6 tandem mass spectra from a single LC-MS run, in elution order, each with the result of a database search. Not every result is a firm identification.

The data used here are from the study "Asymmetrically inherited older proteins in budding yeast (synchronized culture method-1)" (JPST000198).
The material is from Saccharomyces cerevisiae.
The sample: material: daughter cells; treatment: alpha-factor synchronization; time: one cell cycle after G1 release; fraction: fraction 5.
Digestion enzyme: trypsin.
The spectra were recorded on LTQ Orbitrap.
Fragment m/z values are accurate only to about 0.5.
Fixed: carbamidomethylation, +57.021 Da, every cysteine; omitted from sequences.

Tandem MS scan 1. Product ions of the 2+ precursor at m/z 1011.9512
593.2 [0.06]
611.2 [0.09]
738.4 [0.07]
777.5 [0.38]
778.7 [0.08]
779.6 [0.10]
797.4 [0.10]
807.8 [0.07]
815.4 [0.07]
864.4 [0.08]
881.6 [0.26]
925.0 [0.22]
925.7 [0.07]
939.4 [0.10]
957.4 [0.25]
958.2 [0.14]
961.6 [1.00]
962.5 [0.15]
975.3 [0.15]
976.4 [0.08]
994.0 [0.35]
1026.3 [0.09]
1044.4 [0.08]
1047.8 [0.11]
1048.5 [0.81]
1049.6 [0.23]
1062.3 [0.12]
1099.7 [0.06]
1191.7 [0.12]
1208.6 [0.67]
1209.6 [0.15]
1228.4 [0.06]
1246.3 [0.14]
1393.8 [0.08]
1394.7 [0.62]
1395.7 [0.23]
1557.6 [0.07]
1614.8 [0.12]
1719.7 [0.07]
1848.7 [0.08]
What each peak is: b(6)-H2O 611.2; y(6) 777.5; y(6) M+1 778.7; y(12) 2+ 779.6; b(7)-H2O 797.4; y(13) 2+ 807.8; b(7) 815.4; y(7) 864.4; y(14) 2+ 881.6; y(15) 2+ 925.0; b(8)-H2O 957.4; b(8)-H2O M+1 958.2; y(8) 961.6; y(8) M+1 962.5; b(8) 975.3; b(8) M+1 976.4; b(9)-H2O 1044.4; y(9) 1048.5; y(9) M+1 1049.6; b(9) 1062.3; y(10) 1208.6; y(10) M+1 1209.6; b(11)-H2O 1228.4; b(11) 1246.3; y(11) 1394.7; y(11) M+1 1395.7; y(12) 1557.6; y(13) 1614.8; y(15) 1848.7
Likeliest peptide: SSSFGYWCSPSPEQLER[+6.0201] (high)
Precursor mass error: -0.3 ppm
Bond coverage: 10 of 16
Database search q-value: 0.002
Species: Saccharomyces cerevisiae

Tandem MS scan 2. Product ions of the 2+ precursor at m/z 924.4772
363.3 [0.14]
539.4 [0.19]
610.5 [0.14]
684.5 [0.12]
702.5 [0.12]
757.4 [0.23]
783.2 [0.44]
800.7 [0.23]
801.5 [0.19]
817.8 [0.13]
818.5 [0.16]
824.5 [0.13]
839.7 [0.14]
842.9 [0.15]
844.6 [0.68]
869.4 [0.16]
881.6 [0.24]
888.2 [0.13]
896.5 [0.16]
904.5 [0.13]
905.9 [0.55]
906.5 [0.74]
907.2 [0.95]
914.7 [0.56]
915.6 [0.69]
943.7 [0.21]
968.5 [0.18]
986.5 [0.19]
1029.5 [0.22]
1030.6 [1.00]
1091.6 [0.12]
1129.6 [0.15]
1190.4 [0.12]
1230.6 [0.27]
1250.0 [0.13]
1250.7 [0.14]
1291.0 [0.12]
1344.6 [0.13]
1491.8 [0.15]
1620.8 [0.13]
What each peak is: y(5) 539.4; y(6) 610.5; b(6)-NH3 702.5; y(7) 757.4; b(7) 818.5; y(8) 844.6; precursor-H2O 2+ 915.6; y(9) 943.7; b(9)-H2O 986.5; y(10) 1030.6; b(10) 1091.6; y(11) 1129.6; y(12) 1230.6; y(13) 1344.6; y(14) 1491.8; y(15) 1620.8
Likeliest peptide: QVEFNTVSVSFAGLSEK[+6.0201] (high)
Precursor mass error: -0.5 ppm
Bond coverage: 11 of 16
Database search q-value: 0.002
Species: Saccharomyces cerevisiae

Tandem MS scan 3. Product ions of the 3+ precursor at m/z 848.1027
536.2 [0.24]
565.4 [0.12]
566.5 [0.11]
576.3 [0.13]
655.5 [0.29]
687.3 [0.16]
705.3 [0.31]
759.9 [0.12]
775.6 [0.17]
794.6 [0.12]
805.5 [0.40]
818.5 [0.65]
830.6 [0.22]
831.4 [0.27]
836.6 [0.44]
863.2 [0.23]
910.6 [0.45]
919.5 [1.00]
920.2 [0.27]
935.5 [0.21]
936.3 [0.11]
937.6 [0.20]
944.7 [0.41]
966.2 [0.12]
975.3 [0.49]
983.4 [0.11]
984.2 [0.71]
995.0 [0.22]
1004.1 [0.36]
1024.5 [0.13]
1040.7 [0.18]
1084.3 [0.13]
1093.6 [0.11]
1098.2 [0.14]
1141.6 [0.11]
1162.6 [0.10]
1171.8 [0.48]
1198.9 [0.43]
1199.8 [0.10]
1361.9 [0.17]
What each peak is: b(5) 576.3; y(5) or b(11) 2+ 655.5; b(6)-H2O 687.3; b(6) 705.3; y(6) 818.5; b(15) 2+ 863.2; y(15) 2+ 919.5; a(8) 937.6; b(16) 2+ 944.7; y(16) 2+ 984.2; y(17) 2+ 1040.7; y(18) 2+ 1098.2; y(19)-H2O 2+ 1162.6; y(19) 2+ 1171.8
Likeliest peptide: VTFDIEPYK[+6.0201]PINTSLYLCDNK[+6.0201] (fairly high)
Precursor mass error: -0.0 ppm
Bond coverage: 7 of 20
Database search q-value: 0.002
Species: Saccharomyces cerevisiae

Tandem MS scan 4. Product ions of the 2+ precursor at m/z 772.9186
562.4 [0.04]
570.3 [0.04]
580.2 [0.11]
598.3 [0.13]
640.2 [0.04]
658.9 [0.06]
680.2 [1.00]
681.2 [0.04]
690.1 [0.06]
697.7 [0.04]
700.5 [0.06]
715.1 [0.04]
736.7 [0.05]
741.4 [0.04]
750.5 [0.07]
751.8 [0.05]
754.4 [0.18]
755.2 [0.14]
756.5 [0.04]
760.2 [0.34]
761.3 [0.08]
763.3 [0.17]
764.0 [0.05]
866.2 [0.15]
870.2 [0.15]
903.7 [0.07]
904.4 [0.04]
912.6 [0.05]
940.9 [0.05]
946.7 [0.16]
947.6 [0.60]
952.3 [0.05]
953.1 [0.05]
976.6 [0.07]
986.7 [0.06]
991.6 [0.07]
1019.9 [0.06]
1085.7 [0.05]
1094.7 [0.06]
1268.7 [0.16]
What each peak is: a(5) 570.3; b(5)-H2O 580.2; b(5) 598.3; y(9) 947.6; b(9)-H2O 976.6; y(10) 1094.7; y(12) 1268.7
Likeliest peptide: YISSFPEGLVEAVK[+6.0201] (low)

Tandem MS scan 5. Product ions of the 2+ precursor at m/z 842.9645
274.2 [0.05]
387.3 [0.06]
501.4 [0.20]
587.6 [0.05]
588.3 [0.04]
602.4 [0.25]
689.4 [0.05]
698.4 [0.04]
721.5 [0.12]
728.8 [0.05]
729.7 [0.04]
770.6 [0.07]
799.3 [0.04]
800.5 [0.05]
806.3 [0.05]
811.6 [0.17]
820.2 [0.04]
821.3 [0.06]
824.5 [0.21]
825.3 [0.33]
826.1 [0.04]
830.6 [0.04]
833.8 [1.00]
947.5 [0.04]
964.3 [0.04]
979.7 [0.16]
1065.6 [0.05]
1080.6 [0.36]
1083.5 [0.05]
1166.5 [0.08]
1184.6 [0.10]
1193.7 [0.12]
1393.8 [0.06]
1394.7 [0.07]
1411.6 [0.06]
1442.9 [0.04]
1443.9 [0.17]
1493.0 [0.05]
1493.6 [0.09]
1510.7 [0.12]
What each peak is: b(6)-NH3 689.4; y(6) 721.5; precursor-H2O 2+ 833.8; b(8)-NH3 947.5; b(8) 964.3; y(8) 979.7; y(9) 1080.6; y(10) 1193.7; y(12) 1443.9
Likeliest peptide: QISYITEELTNIVR[+6.0201] (fairly high)
Precursor mass error: +0.3 ppm
Bond coverage: 5 of 13
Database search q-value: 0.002
Species: Saccharomyces cerevisiae

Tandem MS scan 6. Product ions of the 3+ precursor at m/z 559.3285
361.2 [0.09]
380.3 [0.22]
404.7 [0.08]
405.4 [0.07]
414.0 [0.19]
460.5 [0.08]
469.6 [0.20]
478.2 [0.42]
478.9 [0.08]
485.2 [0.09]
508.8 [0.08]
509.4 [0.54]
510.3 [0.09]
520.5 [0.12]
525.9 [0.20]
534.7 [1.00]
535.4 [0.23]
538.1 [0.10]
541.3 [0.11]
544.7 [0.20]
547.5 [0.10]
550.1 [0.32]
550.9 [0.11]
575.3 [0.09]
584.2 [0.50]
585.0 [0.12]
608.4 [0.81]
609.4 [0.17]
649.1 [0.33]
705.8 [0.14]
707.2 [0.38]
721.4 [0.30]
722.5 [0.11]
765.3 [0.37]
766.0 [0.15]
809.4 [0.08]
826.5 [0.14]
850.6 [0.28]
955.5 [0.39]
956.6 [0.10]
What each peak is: y(6) 2+ 361.2; y(3) 380.3; b(8) 2+ 478.2; b(13) 3+ 508.8; y(4) 509.4; y(4) M+1 510.3; b(10) 2+ 584.2; b(11) 2+ 649.1; b(12) 2+ 705.8; y(6) 721.4; y(6) M+1 722.5; b(8) 955.5; b(8) M+1 956.6
Likeliest peptide: R[+6.0201]VK[+6.0201]TDDEVVLENIK[+6.0201] (low) / R[+6.0201]VK[+6.0201]TDDEVLVENIK[+6.0201] (very low)
The order of two neighbouring residues is in doubt.